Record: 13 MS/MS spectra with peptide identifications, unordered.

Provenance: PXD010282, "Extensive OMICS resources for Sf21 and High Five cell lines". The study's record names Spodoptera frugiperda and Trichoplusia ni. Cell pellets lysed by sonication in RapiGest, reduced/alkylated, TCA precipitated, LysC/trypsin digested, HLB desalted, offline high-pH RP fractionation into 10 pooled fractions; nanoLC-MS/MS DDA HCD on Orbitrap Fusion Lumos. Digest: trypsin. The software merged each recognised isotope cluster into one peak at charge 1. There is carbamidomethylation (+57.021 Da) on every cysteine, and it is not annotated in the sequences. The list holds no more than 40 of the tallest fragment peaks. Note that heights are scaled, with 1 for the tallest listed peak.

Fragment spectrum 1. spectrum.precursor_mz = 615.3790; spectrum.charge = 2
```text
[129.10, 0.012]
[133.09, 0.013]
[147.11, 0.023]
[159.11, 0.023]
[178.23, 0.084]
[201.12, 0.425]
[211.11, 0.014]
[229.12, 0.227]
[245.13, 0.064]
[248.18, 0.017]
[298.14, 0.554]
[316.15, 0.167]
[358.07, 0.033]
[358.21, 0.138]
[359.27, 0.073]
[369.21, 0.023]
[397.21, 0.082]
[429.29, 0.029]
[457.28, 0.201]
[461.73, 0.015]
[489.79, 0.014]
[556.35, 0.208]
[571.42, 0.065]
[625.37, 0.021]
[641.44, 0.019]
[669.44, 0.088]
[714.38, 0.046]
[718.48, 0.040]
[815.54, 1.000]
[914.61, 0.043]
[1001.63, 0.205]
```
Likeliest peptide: DLSVPFLVVIK
Certainty: very high
Other candidates: nothing close
Molecular formula: C60H100N12O15; Error: +0.3 ppm; Matched intensity: 91%; Order not fixed by the main ion series: D1-L2, L7-V8, V9-I10
Annotated peaks: [(147.11, "y_1"), (359.27, "y_3"), (571.42, "y_5"), (718.48, "y_6"), (815.54, "y_7"), (914.61, "y_8"), (1001.63, "y_9"), (229.12, "b_2"), (316.15, "b_3"), (129.10, "y_1-H2O"), (211.11, "b_2-H2O"), (298.14, "b_3-H2O"), (397.21, "b_4-H2O"), (201.12, "a_2"), (245.13, "internal PF"), (358.21, "internal PFL"), (457.28, "internal VPFL"), (556.35, "internal PFLVV"), (669.44, "internal PFLVVI")]

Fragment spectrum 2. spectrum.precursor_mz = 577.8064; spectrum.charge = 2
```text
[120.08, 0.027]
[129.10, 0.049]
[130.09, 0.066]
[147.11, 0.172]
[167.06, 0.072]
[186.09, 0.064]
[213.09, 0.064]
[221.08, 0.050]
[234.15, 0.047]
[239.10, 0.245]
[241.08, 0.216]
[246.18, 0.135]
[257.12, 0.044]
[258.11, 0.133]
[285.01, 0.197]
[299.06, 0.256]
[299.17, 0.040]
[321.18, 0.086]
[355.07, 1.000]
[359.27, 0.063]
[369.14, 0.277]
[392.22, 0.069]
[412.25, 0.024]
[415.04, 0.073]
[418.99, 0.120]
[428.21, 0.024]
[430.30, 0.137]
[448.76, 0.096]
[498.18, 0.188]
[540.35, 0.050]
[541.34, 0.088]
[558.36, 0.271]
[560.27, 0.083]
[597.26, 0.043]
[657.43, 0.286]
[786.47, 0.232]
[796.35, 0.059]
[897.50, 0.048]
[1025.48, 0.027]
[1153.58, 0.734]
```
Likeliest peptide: (pyro)-QEQEVQALVK
Certainty: very high
Other candidates: nothing close
Molecular formula: C50H83N13O18; Error: +0.3 ppm; Matched intensity: 44%; Source protein: Nesprin-1-like isoform X1 (LOC113497210, A0A7E5VVT2); Residues: 11530-11539; Order not fixed by the main ion series: Q1-E2
Annotated peaks: [(147.11, "y_1"), (246.18, "y_2"), (359.27, "y_3"), (430.30, "y_4"), (558.36, "y_5"), (657.43, "y_6"), (786.47, "y_7"), (241.08, "b_2"), (369.14, "b_3"), (498.18, "b_4"), (597.26, "b_5"), (796.35, "b_7"), (129.10, "y_1-H2O"), (130.09, "y_1-NH3"), (897.50, "y_8-NH3"), (448.76, "y_8-H2O++"), (213.09, "a_2"), (258.11, "internal EQ"), (299.17, "internal VQA"), (412.25, "internal VQAL")]

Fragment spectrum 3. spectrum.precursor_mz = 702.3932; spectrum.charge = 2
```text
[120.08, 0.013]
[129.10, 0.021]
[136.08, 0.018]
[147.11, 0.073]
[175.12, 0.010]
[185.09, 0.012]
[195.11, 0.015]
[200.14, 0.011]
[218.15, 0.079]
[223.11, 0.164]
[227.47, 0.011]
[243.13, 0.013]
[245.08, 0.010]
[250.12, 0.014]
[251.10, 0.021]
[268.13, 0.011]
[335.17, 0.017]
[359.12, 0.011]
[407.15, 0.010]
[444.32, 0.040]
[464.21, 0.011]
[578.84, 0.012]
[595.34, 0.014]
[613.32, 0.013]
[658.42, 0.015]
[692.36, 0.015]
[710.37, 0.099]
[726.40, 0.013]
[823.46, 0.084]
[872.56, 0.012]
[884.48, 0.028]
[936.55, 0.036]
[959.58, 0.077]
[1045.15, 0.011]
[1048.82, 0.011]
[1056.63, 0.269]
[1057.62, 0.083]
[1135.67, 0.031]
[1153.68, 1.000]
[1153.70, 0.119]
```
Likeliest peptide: SYPPSTLVDLIAK
Certainty: very high
Other candidates: nothing close
Molecular formula: C65H106N14O20; Error: +0.8 ppm; Matched intensity: 73%; Order not fixed by the main ion series: S1-Y2, S5-L7, V8-D9
Annotated peaks: [(147.11, "y_1"), (218.15, "y_2"), (444.32, "y_4"), (658.42, "y_6"), (959.58, "y_9"), (1056.63, "y_10"), (1153.68, "y_11"), (251.10, "b_2"), (129.10, "y_1-H2O"), (200.14, "y_2-H2O"), (1135.67, "y_11-H2O"), (223.11, "a_2"), (185.09, "internal PS"), (195.11, "internal PP"), (613.32, "internal PSTLVD"), (136.08, "imm. Y")]

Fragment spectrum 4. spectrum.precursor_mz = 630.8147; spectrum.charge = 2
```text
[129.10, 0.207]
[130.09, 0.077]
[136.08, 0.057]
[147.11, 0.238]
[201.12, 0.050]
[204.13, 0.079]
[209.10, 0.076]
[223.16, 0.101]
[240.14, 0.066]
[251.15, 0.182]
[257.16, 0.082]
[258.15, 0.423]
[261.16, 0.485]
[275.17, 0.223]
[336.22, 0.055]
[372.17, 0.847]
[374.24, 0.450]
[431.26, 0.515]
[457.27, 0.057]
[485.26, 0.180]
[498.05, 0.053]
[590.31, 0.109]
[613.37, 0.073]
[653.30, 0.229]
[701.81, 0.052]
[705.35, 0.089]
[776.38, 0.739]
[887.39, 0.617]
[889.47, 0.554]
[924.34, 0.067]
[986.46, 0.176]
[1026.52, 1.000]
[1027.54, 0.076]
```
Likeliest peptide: YAHLADTDVQK
Certainty: very high
Other candidates: nothing close
Molecular formula: C55H85N15O19; Error: +0.2 ppm; Matched intensity: 80%; Source protein: 97 kDa heat shock protein isoform X1 (LOC113508321, A0A7E5X348); Residues: 737-747; Order not fixed by the main ion series: Y1-A2, T7-D8
Annotated peaks: [(147.11, "y_1"), (275.17, "y_2"), (374.24, "y_3"), (590.31, "y_5"), (705.35, "y_6"), (776.38, "y_7"), (889.47, "y_8"), (1026.52, "y_9"), (372.17, "b_3"), (485.26, "b_4"), (887.39, "b_8"), (986.46, "b_9"), (129.10, "y_1-H2O"), (130.09, "y_1-NH3"), (257.16, "y_2-H2O"), (258.15, "y_2-NH3"), (653.30, "b_6-H2O"), (209.10, "internal AH"), (223.16, "internal HL-CO"), (251.15, "internal HL"), (136.08, "imm. Y")]

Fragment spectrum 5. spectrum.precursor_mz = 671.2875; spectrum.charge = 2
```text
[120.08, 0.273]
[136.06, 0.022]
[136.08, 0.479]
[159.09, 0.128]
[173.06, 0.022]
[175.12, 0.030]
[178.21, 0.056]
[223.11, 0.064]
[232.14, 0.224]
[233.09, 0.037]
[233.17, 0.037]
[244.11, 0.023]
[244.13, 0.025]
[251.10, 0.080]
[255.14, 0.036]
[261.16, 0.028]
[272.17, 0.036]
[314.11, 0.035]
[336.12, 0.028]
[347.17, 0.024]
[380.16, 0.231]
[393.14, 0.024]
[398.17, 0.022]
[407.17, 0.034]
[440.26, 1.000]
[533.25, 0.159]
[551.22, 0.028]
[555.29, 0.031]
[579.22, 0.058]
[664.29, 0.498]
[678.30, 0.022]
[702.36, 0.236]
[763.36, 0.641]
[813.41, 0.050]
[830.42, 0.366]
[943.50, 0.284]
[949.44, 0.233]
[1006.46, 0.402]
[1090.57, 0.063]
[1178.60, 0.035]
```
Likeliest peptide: GDYGWVMWDGR
Certainty: very high
Other candidates: nothing close
Molecular formula: C61H80N16O17S; Error: -0.3 ppm; Matched intensity: 50%; Source protein: Heterogeneous nuclear ribonucleoprotein R isoform X8 (LOC118270028, A0A9R0D631); Residues: 465-475; Order not fixed by the main ion series: G1-D2
Annotated peaks: [(175.12, "y_1"), (232.14, "y_2"), (347.17, "y_3"), (533.25, "y_4"), (664.29, "y_5"), (763.36, "y_6"), (949.44, "y_7"), (1006.46, "y_8"), (173.06, "b_2"), (336.12, "b_3"), (393.14, "b_4"), (579.22, "b_5"), (678.30, "b_6"), (551.22, "a_5"), (244.11, "internal GW"), (407.17, "internal YGW"), (136.08, "imm. Y"), (159.09, "imm. W")]

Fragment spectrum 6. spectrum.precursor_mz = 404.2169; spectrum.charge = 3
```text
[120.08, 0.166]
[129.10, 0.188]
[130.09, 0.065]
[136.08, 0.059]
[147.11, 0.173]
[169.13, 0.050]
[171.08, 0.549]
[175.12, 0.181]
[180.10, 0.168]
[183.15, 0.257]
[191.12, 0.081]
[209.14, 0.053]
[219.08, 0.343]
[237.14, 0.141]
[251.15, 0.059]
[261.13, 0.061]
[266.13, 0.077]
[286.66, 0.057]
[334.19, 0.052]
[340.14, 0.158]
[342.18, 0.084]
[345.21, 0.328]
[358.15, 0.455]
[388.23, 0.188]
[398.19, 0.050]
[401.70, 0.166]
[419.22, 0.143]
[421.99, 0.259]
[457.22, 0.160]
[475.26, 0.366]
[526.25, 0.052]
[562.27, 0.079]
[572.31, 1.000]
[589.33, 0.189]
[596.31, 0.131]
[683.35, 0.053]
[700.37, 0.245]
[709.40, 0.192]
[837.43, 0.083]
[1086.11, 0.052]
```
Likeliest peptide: IM(ox)IHQPSGGVR
Certainty: very high
Other candidates: nothing close
Molecular formula: C51H87N17O15S; Error: +0.0 ppm; Matched intensity: 35%; Order not fixed by the main ion series: I1-M2, G8-V10
Annotated peaks: [(175.12, "y_1"), (388.23, "y_4"), (475.26, "y_5"), (572.31, "y_6"), (286.66, "y_6++"), (700.37, "y_7"), (837.43, "y_8"), (419.22, "y_8++"), (261.13, "b_2"), (683.35, "y_7-NH3"), (342.18, "y_7-NH3++"), (526.25, "internal M(ox)IHQ")]

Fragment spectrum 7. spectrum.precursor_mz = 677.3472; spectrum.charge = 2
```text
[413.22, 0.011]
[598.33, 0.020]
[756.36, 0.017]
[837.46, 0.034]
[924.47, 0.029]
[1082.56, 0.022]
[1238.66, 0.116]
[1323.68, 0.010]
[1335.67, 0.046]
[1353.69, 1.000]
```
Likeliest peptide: DRSASPAAPAPASR
Certainty: high
Other candidates: nothing close
Molecular formula: C55H92N20O20; Error: +0.1 ppm; Matched intensity: 93%; Source protein: Coronin (LOC113494470, A0A7E5VK19); Residues: 487-500; Order not fixed by the main ion series: S3-S5, P6-A8, P9-R14
Annotated peaks: [(598.33, "y_6"), (837.46, "y_9"), (1082.56, "y_12"), (1238.66, "y_13"), (756.36, "b_8"), (1353.69, "precursor")]

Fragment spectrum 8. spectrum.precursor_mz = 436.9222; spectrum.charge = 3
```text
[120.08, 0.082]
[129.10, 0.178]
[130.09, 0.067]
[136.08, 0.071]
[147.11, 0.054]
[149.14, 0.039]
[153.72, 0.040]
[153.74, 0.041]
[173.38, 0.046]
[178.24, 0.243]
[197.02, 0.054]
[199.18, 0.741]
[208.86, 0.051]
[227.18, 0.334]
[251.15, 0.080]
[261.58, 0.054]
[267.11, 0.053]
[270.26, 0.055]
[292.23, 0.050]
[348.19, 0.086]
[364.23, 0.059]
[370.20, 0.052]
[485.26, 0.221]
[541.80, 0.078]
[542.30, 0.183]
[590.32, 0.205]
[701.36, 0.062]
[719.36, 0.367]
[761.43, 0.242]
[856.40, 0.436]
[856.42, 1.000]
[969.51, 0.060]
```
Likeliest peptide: IILLHELENSK
Certainty: very high
Other candidates: nothing close
Molecular formula: C59H101N15O18; Error: -0.1 ppm; Matched intensity: 67%; Order not fixed by the main ion series: L7-E8, N9-S10
Annotated peaks: [(147.11, "y_1"), (348.19, "y_3"), (590.32, "y_5"), (719.36, "y_6"), (856.42, "y_7"), (969.51, "y_8"), (485.26, "y_8++"), (541.80, "y_9++"), (227.18, "b_2"), (129.10, "y_1-H2O"), (130.09, "y_1-NH3"), (701.36, "y_6-H2O"), (199.18, "a_2"), (251.15, "internal LH"), (364.23, "internal LLH")]

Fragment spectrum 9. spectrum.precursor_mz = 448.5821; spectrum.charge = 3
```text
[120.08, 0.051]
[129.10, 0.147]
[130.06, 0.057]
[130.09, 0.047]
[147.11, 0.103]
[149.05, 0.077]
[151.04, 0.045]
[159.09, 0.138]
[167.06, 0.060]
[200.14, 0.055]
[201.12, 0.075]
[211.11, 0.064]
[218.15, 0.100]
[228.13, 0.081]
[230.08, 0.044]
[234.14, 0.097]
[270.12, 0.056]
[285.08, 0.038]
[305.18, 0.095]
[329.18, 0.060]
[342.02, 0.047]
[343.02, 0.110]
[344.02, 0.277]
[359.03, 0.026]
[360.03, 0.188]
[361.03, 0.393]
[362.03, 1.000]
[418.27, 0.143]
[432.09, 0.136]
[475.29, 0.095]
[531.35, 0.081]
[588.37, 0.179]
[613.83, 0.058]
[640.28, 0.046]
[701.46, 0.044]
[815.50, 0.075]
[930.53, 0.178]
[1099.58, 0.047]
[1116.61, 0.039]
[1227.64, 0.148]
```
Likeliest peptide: VQWDNILKEAK
Certainty: very high
Other candidates: nothing close
Molecular formula: C61H98N16O18; Error: -0.0 ppm; Matched intensity: 36%; Source protein: Ice-structuring glycoprotein-like isoform X1 (LOC113507722, A0A7E5WZZ1); Residues: 41-51; Order not fixed by the main ion series: V1-Q2, K8-E9
Annotated peaks: [(147.11, "y_1"), (218.15, "y_2"), (475.29, "y_4"), (588.37, "y_5"), (701.46, "y_6"), (815.50, "y_7"), (930.53, "y_8"), (1116.61, "y_9"), (228.13, "b_2"), (129.10, "y_1-H2O"), (130.09, "y_1-NH3"), (201.12, "y_2-NH3"), (329.18, "y_3-H2O"), (1099.58, "y_9-NH3"), (1227.64, "y_10-NH3"), (613.83, "y_10-H2O++"), (211.11, "b_2-NH3"), (200.14, "a_2"), (159.09, "imm. W")]

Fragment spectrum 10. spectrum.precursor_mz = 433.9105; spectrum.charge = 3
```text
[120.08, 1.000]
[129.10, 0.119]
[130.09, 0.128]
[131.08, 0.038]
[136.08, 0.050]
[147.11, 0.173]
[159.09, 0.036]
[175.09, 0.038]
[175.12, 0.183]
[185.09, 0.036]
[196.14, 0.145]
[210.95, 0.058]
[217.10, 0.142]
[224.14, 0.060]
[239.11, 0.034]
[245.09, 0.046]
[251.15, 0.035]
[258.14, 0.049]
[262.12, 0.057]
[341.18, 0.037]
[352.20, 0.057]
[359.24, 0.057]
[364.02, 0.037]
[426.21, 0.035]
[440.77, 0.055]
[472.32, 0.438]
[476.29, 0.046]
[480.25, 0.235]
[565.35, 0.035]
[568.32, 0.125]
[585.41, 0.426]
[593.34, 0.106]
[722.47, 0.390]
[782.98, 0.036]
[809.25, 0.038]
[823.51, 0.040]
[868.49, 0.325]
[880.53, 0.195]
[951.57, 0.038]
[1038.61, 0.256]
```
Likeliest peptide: FNSAGTHILALR
Certainty: very high
Other candidates: nothing close
Molecular formula: C58H94N18O16; Error: +0.1 ppm; Matched intensity: 64%; Order not fixed by the main ion series: F1-N2, A10-L11
Annotated peaks: [(175.12, "y_1"), (359.24, "y_3"), (472.32, "y_4"), (585.41, "y_5"), (722.47, "y_6"), (823.51, "y_7"), (880.53, "y_8"), (440.77, "y_8++"), (951.57, "y_9"), (476.29, "y_9++"), (1038.61, "y_10"), (262.12, "b_2"), (568.32, "y_11-NH3++"), (245.09, "b_2-NH3"), (239.11, "internal TH"), (251.15, "internal HI"), (352.20, "internal THI"), (120.08, "imm. F")]

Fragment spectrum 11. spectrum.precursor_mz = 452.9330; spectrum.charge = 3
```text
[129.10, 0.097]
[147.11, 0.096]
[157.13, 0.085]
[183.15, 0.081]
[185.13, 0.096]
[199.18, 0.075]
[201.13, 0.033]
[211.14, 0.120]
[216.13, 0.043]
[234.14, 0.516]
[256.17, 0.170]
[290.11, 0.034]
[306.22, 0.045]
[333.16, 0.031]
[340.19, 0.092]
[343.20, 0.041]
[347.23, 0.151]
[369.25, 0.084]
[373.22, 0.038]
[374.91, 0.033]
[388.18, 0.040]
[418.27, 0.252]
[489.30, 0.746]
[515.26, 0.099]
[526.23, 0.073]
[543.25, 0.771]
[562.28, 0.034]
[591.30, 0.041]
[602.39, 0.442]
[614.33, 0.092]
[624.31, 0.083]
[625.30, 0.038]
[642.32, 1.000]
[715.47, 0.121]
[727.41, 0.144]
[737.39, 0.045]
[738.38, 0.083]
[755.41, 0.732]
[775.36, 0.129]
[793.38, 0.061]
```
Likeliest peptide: QREEVLIAAISK
Certainty: very high
Other candidates: nothing close
Molecular formula: C59H105N17O19; Error: -0.1 ppm; Matched intensity: 88%; Source protein: Uncharacterized protein LOC113499402 (LOC113499402, A0A7E5W4Y8); Residues: 238-249; Order not fixed by the main ion series: Q1-E4
Annotated peaks: [(147.11, "y_1"), (234.14, "y_2"), (347.23, "y_3"), (418.27, "y_4"), (489.30, "y_5"), (602.39, "y_6"), (715.47, "y_7"), (543.25, "b_4"), (642.32, "b_5"), (755.41, "b_6"), (129.10, "y_1-H2O"), (216.13, "y_2-H2O"), (201.13, "y_4-NH3++"), (526.23, "b_4-NH3"), (624.31, "b_5-H2O"), (625.30, "b_5-NH3"), (737.39, "b_6-H2O"), (738.38, "b_6-NH3"), (515.26, "a_4"), (614.33, "a_5"), (727.41, "a_6"), (157.13, "internal IA-CO"), (185.13, "internal IA"), (256.17, "internal IAA"), (343.20, "internal AAIS"), (369.25, "internal LIAA")]

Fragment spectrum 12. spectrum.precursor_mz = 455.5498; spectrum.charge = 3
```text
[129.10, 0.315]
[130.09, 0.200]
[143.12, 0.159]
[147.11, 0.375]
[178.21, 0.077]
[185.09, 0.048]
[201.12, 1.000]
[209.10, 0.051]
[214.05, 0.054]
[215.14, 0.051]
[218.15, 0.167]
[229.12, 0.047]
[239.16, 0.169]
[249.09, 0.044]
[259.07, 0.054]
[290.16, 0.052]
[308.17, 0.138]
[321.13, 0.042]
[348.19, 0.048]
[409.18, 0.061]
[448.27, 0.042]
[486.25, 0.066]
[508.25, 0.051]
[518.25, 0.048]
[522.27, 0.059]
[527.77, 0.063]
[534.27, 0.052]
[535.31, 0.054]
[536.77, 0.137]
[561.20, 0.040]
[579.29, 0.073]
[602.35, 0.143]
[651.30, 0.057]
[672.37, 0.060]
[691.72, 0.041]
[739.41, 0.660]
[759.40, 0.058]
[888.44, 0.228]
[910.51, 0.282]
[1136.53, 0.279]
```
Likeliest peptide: DLTM(ox)ESHSSTLK
Certainty: very high
Other candidates: nothing close
Molecular formula: C55H93N15O23S; Error: -1.0 ppm; Matched intensity: 51%; Source protein: FAS-associated factor 1 isoform X1 (LOC113502954, A0A7E5WIJ1); Residues: 620-631; Order not fixed by the main ion series: D1-L2, S9-L11
Annotated peaks: [(147.11, "y_1"), (448.27, "y_4"), (535.31, "y_5"), (672.37, "y_6"), (759.40, "y_7"), (888.44, "y_8"), (518.25, "y_9++"), (1136.53, "y_10"), (229.12, "b_2"), (129.10, "y_1-H2O"), (130.09, "y_1-NH3"), (486.25, "y_9-CH4SO++"), (201.12, "a_2"), (215.14, "internal LT"), (249.09, "internal TM(ox)")]

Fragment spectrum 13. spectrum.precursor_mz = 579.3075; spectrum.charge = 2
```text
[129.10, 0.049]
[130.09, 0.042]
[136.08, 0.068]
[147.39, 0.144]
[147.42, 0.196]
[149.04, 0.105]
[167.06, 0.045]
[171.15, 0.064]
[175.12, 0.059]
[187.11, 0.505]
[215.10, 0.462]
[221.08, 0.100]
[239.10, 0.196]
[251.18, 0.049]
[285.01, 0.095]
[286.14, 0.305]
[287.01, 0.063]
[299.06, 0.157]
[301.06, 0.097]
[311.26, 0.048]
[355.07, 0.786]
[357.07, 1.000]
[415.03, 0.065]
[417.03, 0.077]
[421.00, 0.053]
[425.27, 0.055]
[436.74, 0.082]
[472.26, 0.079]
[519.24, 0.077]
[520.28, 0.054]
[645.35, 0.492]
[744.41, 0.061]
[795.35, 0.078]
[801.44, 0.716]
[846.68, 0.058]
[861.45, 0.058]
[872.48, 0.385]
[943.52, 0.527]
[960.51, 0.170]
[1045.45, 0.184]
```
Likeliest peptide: DVAAGVGYLHR
Certainty: very high
Other candidates: nothing close
Molecular formula: C51H80N16O15; Error: +1.3 ppm; Matched intensity: 48%; Source protein: LIM domain kinase 1 (LOC113494411, A0A7E5VJR4); Residues: 447-457; Order not fixed by the main ion series: D1-V2, G7-Y8, L9-H10
Annotated peaks: [(175.12, "y_1"), (425.27, "y_3"), (645.35, "y_5"), (744.41, "y_6"), (801.44, "y_7"), (872.48, "y_8"), (436.74, "y_8++"), (943.52, "y_9"), (472.26, "y_9++"), (215.10, "b_2"), (286.14, "b_3"), (187.11, "a_2"), (136.08, "imm. Y")]